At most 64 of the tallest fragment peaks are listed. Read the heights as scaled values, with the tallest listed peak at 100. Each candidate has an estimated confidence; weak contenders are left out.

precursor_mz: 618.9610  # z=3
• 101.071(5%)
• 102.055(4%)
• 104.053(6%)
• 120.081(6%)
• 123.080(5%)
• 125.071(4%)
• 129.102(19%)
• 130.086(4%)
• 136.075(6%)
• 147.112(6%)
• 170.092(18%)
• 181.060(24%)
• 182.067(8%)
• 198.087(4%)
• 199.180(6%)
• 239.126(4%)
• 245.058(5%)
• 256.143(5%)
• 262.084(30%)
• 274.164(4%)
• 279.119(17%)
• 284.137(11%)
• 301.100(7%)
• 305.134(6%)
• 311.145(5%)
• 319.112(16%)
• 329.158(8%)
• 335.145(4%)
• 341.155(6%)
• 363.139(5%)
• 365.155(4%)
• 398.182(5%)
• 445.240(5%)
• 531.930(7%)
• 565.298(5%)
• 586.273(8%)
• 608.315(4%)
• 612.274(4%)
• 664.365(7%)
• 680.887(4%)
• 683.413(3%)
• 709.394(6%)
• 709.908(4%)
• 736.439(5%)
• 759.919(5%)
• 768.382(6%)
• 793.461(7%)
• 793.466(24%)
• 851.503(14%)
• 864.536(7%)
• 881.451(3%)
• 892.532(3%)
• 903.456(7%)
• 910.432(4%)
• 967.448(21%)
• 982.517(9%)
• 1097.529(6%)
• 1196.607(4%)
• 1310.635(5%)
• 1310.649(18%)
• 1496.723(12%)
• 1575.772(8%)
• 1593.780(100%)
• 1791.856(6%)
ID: NM(+15.99)PWNVDTLSKDGFSK
Confidence: almost certain
PTMs: oxidation on M2
Monoisotopic mass: 1853.8618 Da
Precursor error: -0.3 ppm
Matched intensity: 43%
Backbone bonds with an ion: 8 of 15
Organism: Mus musculus
Interpreted peaks: 1593.78: y14 | 262.08: b2 | 129.10: y1-H2O | 1310.65: y12 | 1496.72: y13 | 982.52: y9 | 1575.77: y14-H2O | 531.93: y14 3+ | 147.11: y1 | 120.08: immonium F | 104.05: immonium M | 768.38: y7 | 1097.53: y10 | 245.06: b2-NH3 | 398.18: internal PWN | 130.09: y1-NH3 | 1196.61: y11 | 198.09: b2-CH4SO | 612.27: internal PWNVD

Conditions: Species in the dataset: Homo sapiens and Mus musculus. The sample: method: HCD, Orbitrap MS/MS peak list (MaxQuant). Digested with trypsin. Note that fragments of known charge are reported as if singly charged.